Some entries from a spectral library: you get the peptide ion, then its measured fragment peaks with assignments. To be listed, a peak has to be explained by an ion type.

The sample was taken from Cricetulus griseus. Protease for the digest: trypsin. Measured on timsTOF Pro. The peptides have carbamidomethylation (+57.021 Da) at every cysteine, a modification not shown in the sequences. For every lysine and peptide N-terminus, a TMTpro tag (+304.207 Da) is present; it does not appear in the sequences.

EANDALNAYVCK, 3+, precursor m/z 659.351
136.077 60.41 (immonium Y)
406.264 4.71 (a1)
434.254 17.83 (b1)
451.313 4.31 (y1)
591.344 2.48 (a3)
602.302 3.81 (b3-NH3)
611.351 40.44 (y2)
619.340 16.40 (b3)
710.415 18.16 (y3)
716.363 3.71 (b4-H2O)
734.361 85.59 (b4)
777.407 5.46 (a5)
788.373 5.65 (b5-NH3)
805.399 100.00 (b5)
873.486 9.83 (y4)
918.484 12.77 (b6)
1032.531 4.75 (b7)
Est. probability: 99%

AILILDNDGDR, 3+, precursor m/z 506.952
175.121 18.64 (y1)
305.217 8.64 (tag ion)
330.143 5.94 (y3-NH3)
347.165 24.77 (y3)
348.254 10.49 (a1)
376.252 74.40 (b1)
461.343 22.88 (a2)
462.202 2.81 (y4)
489.334 100.00 (b2)
572.299 4.46 (y10^2)
574.432 9.13 (a3)
576.239 24.61 (y5)
602.420 65.93 (b3)
674.241 7.14 (y6-NH3)
691.266 32.81 (y6)
715.503 4.51 (b4)
804.343 17.10 (y7)
Est. probability: 99%